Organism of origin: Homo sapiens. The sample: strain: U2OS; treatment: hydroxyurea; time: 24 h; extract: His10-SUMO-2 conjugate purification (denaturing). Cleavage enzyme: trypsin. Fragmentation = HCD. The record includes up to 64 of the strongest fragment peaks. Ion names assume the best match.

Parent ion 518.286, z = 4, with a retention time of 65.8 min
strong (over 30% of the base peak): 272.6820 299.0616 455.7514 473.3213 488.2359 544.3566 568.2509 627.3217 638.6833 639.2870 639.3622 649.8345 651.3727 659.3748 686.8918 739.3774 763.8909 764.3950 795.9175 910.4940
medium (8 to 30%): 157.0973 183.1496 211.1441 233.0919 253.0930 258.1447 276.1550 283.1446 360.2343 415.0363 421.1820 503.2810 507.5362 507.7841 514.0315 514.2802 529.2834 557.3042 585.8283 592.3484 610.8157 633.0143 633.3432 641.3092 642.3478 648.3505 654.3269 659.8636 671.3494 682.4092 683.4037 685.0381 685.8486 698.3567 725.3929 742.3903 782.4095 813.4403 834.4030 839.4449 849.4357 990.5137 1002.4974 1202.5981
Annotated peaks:
ion	m/z
b1	157.0973
y5++	272.6820
y3	360.2343
y4	473.3213
precursor-NH3++++	514.0315
precursor-NH3++++ isotope	514.2802
y5	544.3566
b5	627.3217
y17+++	638.6833
b11++	649.8345
y11++	651.3727
y12++	686.8918
b6	698.3567
b13++	763.8909
b13++ isotope	764.3950
Interpretation: [Carbamyl]-LARENAAMRLELDALRGK (confident, 99%)
PTMs: carbamylation on the N-terminus | Molecular formula: C86H152N30O27S | Matched intensity: 32% | Bond coverage: 8 of 17 | Organism: Homo sapiens | Measured neutral mass: 2069.115 Da | Order taken from the database: A2-N5, M8-E11, L12-D13, R16-K18